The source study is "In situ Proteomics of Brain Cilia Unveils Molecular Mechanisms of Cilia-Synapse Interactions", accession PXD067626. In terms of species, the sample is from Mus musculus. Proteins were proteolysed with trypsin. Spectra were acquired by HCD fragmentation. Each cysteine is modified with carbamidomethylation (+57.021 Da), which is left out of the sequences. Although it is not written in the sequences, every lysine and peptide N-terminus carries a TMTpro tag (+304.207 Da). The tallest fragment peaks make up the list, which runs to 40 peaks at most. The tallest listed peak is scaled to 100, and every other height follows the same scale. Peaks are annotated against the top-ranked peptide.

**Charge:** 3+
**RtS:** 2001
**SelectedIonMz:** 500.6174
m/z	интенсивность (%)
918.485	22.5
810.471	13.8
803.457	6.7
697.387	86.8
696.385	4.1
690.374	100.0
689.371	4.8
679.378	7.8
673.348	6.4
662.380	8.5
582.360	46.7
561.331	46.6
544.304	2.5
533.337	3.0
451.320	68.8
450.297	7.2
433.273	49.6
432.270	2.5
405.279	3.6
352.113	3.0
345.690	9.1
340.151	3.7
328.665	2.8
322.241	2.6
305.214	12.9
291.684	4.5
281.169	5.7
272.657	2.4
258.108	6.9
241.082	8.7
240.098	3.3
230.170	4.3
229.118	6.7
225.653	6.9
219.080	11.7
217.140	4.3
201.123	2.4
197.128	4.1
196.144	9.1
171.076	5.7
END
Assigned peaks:
| m/z | ion |
|---|---|
| 451.320 | y1 |
| 582.360 | y2 |
| 291.684 | y2^2+ |
| 697.387 | y3 |
| 810.471 | y4 |
| 433.273 | b1 |
| 561.331 | b2 |
| 690.374 | b3 |
| 803.457 | b4 |
| 918.485 | b5 |
| 679.378 | y3-H2O |
| 544.304 | b2-NH3 |
| 673.348 | b3-NH3 |
| 405.279 | a1 |
| 533.337 | a2 |
| 662.380 | a3 |
| 201.123 | int ID-CO |
| 229.118 | int ID |
| 240.098 | int QE-H2O |
| 258.108 | int QE |
| 305.214 | whole tag |
Peptide candidates:
* QQEIDMK	firm, 99%
PTMs: only the fixed ones | Precursor error: -0.5 ppm | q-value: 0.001 | Protein match: Unconventional myosin-VI (Myo6, Q64331) | Protein positions: 1136-1142 | Species: Mus musculus